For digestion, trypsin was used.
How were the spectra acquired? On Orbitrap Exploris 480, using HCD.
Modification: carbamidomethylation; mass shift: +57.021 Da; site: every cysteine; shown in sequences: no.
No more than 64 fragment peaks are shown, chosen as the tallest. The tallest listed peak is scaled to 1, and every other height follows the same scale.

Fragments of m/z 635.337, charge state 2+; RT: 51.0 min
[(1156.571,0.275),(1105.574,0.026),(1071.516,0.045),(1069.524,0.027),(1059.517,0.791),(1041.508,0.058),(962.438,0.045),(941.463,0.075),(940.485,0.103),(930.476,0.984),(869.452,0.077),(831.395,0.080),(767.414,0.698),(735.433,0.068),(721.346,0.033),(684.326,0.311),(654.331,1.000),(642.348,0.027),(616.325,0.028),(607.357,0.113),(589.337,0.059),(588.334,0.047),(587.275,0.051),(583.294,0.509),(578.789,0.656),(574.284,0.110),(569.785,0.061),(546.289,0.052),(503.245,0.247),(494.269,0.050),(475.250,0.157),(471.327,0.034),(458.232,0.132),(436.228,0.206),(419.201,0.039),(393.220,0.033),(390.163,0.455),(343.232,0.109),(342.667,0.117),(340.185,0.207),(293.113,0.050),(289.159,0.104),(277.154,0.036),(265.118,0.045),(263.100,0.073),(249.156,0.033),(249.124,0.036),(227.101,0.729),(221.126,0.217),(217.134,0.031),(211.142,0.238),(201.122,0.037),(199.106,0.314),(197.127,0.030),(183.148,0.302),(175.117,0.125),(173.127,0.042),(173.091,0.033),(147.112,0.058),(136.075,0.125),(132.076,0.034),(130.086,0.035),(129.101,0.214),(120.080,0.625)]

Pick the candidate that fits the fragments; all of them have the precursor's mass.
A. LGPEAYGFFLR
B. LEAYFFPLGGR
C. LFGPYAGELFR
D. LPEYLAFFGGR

LPEYLAFFGGR, choice D. How many b and y ions match? 3 for A, 4 for B, 3 for C and 14 for D.

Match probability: 0.99
Peak labels:
120.080: immonium F
136.075: immonium Y
175.117: y1
183.148: a2
199.106: internal PE-28
211.142: b2
227.101: internal PE
249.156: internal YL-28
265.118: internal EY-28
277.154: internal YL
289.159: y3
293.113: internal EY
340.185: b3
390.163: internal PEY
419.201: y4-17
436.228: y4
475.250: a4
503.245: b4
569.785: y10-18^2
574.284: internal PEYLA
578.789: y10^2
583.294: y5
588.334: a5
616.325: b5
654.331: y6
721.346: internal PEYLAF
767.414: y7
930.476: y8
1041.508: y9-18
1059.517: y9
1156.571: y10